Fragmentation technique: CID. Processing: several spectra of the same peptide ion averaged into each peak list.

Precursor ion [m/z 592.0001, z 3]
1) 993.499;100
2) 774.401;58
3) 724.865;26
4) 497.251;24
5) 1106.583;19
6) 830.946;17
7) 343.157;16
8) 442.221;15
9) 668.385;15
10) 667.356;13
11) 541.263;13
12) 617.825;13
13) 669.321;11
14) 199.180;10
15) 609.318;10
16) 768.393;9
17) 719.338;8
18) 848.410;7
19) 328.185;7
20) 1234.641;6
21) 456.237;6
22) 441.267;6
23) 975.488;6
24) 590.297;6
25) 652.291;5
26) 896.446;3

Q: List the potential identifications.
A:
* ILVDVQLPQVQHEQK [high]

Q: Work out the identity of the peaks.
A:
a2	199.180
int LVD	328.185
int DVQ	343.157
b4	441.267
int VDVQ	442.221
int DVQL	456.237
y8 2+	497.251
y4	541.263
int PQVQH	590.297
y10-NH3 2+	609.318
y10 2+	617.825
y5-NH3	652.291
y11 2+	667.356
b6	668.385
y5	669.321
int PQVQHE	719.338
y12 2+	724.865
y6	768.393
y13 2+	774.401
y14 2+	830.946
y7	896.446
y8-H2O	975.488
y8	993.499
y9	1106.583
y10	1234.641

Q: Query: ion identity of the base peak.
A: Ion: y8. m/z: 993.499. Corresponds to the last 8 residues (PQVQHEQK), charge 1+.

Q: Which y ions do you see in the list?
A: y4, y5, y6, y7, y8, y9, y10, y11, y12, y13 and y14.

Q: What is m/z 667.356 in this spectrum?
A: m/z 667.356 is labelled y11 2+, which refers to the last 11 residues (VQLPQVQHEQK), charge 2+.